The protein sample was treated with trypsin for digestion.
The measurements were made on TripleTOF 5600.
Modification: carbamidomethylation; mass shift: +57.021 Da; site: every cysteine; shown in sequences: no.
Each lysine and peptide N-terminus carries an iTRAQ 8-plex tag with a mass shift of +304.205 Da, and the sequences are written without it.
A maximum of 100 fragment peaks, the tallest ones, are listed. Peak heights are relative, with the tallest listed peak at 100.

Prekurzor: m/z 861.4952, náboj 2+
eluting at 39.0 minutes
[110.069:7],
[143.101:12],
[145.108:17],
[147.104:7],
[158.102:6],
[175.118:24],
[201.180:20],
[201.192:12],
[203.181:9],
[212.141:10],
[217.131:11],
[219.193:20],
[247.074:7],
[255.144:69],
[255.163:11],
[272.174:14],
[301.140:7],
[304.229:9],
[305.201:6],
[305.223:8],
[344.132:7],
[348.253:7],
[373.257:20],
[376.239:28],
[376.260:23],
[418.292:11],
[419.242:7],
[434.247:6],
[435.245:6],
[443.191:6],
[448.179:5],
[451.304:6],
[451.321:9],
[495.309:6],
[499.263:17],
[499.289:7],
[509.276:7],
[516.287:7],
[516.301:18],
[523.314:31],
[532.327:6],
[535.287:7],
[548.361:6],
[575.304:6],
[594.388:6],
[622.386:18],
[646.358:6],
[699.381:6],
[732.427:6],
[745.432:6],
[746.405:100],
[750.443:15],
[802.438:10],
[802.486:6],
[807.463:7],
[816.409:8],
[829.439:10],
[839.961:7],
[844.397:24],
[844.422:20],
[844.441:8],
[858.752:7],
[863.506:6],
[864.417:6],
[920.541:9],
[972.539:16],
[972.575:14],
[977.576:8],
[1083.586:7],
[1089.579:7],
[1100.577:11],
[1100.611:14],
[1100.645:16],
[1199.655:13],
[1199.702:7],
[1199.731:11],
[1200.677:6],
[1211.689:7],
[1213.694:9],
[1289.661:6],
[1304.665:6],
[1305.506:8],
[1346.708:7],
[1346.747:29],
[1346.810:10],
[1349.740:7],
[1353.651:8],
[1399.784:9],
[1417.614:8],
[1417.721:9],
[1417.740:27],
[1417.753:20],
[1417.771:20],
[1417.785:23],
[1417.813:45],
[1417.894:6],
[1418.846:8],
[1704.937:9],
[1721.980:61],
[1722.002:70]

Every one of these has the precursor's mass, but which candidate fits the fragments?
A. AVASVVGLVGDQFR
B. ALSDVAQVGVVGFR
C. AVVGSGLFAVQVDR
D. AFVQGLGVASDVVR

Option D. Matched b and y ion counts: 2 for A, 3 for B, 2 for C and 17 for D.

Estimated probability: 0.99
Peak identities:
- y1, 175.12
- y3, 373.26
- y5, 575.30
- y6, 646.36
- y7, 745.43
- y8, 802.44
- y10, 972.54
- y11, 1100.61
- y12, 1199.66
- y13, 1346.75
- b2, 523.31
- b3, 622.39
- b4, 750.44
- b5, 807.46
- b6, 920.54
- b7, 977.58
- b11, 1349.74
- y11-17, 1083.59
- b4-18, 732.43
- a1, 348.25
- a3, 594.39
- parent, 1721.98